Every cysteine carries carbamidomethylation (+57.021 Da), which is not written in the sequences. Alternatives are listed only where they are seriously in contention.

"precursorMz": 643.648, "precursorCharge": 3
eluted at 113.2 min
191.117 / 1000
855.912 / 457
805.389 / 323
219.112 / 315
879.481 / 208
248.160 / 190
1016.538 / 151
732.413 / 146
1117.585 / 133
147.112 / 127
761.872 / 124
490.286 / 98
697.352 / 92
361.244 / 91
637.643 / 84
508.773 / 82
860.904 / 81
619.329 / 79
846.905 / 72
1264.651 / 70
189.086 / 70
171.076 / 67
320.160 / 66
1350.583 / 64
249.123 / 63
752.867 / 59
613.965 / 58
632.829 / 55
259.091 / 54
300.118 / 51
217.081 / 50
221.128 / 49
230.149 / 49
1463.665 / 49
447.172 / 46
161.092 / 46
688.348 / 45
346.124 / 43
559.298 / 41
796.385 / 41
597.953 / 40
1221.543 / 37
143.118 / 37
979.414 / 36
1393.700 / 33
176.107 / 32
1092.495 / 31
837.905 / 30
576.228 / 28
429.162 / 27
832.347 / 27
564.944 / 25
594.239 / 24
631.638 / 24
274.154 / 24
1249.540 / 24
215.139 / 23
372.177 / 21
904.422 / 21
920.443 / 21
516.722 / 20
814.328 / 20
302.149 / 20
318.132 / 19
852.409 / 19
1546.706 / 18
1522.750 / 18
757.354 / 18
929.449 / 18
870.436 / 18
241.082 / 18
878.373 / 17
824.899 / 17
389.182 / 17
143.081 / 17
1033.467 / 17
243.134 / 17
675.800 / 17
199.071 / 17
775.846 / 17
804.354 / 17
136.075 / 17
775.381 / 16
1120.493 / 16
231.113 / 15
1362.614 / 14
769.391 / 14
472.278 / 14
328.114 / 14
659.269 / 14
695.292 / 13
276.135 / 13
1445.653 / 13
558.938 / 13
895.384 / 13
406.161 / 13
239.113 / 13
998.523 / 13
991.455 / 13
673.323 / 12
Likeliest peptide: AFTSEEFTHFLEELTK, very strong
Modifications: none
Formula: C89H129N19O29
Calculated monoisotopic mass: 1927.9204 Da
Bonds covered: 15 of 15
Species: Escherichia coli
Precursor neutral mass: 1927.922 Da
Assignments:
  147.112 y(1)
  248.160 y(2)
  361.244 y(3)
  490.286 y(4)
  619.329 y(5)
  732.413 y(6)
  879.481 y(7)
  1016.538 y(8)
  508.773 y(8)++
  1117.585 y(9)
  559.298 y(9)++
  1264.651 y(10)
  632.829 y(10)++
  1393.700 y(11)
  697.352 y(11)++
  1522.750 y(12)
  761.872 y(12)++
  805.389 y(13)++
  855.912 y(14)++
  929.449 y(15)++
  219.112 b(2)
  320.160 b(3)
  230.149 y(2)-H2O
  472.278 y(4)-H2O
  998.523 y(8)-H2O
  688.348 y(11)-H2O++
  752.867 y(12)-H2O++
  796.385 y(13)-H2O++
  846.905 y(14)-H2O++
  920.443 y(15)-H2O++
  302.149 b(3)-H2O
  389.182 b(4)-H2O
  895.384 b(8)-H2O
  516.722 b(9)-H2O++
  775.846 b(13)-H2O++
  191.117 a(2)
  637.643 precursor-H2O+++
  161.092 internal TS-CO
  171.076 internal TS-H2O
  189.086 internal TS
  199.071 internal SE-H2O
  215.139 internal LT
  217.081 internal SE
  221.128 internal FT-CO
  231.113 internal FT-H2O
  239.113 internal TH
  241.082 internal EE-H2O
  243.134 internal LE
  249.123 internal FT
  259.091 internal EE
  328.114 internal SEE-H2O
  346.124 internal SEE
  372.177 internal LEE
  406.161 internal EEF
  447.172 internal TSEE

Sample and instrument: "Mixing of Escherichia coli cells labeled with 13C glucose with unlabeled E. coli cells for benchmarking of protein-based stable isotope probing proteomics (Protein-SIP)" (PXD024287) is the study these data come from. The origin of the sample is Escherichia coli. Sample conditions: strain: K-12; material: cell pellet; medium: M9 minimal medium with glucose. Digestion protease: trypsin. Run on Q Exactive Plus, fragmented with HCD.